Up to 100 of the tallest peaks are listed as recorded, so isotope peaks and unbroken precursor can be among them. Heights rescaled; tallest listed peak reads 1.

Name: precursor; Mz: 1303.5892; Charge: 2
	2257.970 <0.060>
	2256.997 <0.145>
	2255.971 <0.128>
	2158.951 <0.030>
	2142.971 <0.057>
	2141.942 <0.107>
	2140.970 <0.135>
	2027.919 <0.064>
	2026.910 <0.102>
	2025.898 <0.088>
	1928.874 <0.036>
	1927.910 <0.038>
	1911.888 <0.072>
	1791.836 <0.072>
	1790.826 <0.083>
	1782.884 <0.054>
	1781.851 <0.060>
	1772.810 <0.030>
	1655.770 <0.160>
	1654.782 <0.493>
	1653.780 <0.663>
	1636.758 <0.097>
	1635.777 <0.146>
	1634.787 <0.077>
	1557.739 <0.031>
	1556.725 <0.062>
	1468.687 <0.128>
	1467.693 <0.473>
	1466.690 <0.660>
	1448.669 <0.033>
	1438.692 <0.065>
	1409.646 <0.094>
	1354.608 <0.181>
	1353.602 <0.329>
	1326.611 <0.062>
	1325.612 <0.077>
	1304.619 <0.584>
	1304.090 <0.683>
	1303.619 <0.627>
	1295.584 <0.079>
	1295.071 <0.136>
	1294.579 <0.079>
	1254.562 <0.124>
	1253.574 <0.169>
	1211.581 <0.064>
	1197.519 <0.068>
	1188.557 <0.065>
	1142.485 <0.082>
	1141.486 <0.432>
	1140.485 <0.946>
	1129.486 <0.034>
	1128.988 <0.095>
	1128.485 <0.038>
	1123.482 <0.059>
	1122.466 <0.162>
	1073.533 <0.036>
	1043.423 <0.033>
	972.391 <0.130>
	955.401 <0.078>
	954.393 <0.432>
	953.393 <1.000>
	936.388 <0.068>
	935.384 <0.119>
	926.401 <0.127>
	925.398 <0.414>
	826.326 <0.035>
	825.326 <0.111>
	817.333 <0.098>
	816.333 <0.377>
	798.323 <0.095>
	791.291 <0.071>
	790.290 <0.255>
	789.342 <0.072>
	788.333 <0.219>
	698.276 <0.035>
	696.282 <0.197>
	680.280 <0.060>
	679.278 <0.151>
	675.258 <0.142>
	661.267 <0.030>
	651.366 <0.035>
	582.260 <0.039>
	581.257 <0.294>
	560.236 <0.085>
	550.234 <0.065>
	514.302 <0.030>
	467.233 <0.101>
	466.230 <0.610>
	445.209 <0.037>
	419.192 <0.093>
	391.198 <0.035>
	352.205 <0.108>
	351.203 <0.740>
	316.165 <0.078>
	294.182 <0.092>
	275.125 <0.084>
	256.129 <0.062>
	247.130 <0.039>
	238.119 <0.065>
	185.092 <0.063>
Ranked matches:
1) SPAYMEHHPFGVIPAFEDDDGFK, 99%
Mods: none | Formula: C120H164N28O36S | Calculated monoisotopic mass: 2605.1584 Da | Mass error: +2.1 ppm | Share of listed intensity explained: 78% | Observed mass: 2605.164 Da | Order taken from the database: S1-P2, G11-V12, F22-K23
Peak annotations:
185.092 b2
238.119 b3-H2O
247.130 internal HH-CO
256.129 b3
275.125 internal HH
294.182 y2
316.165 internal PAF
351.203 y3
352.205 y3 M+1
391.198 a4
419.192 b4
445.209 internal PAFE
466.230 y4
467.233 y4 M+1
514.302 internal PFGVI
550.234 b5
560.236 internal PAFED
581.257 y5
582.260 y5 M+1
661.267 b6-H2O
675.258 internal PAFEDD
679.278 b6
680.280 b6 M+1
696.282 y6
798.323 b7-H2O
816.333 b7
817.333 b7 M+1
825.326 y7
826.326 y7 M+1
925.398 a8
926.401 a8 M+1
935.384 b8-H2O
936.388 b8-H2O M+1
953.393 b8
954.393 b8 M+1
955.401 b8 M+2
972.391 y8
1043.423 y9
1122.466 y10-H2O
1128.485 b20^2
1128.988 b20^2 M+1
1129.486 b20^2 M+2
1140.485 y10
1141.486 y10 M+1
1142.485 y10 M+2
1197.519 b10
1253.574 y11
1294.579 precursor-H2O^2
1295.071 precursor-H2O^2 M+1
1295.584 precursor-H2O^2 M+2
1325.612 a12
1326.611 a12 M+1
1353.602 b12
1354.608 b12 M+1
1409.646 y13
1438.692 a13
1448.669 b13-H2O
1466.690 b13
1467.693 b13 M+1
1468.687 b13 M+2
1556.725 y14
1557.739 y14 M+1
1634.787 b15
1635.777 y15-H2O
1636.758 y15-NH3
1653.780 y15
1654.782 y15 M+1
1772.810 y16-H2O
1781.851 b16
1790.826 y16
1791.836 y16 M+1
1927.910 y17
2025.898 b18
2026.910 b18 M+1
2027.919 b18 M+2
2140.970 b19
2255.971 b20

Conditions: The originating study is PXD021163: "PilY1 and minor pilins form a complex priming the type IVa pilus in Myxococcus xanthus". Source species: Myxococcus xanthus DK 1622. The sample: strain: DK1622 derivative. The digesting enzyme was trypsin. MS used: Q Exactive.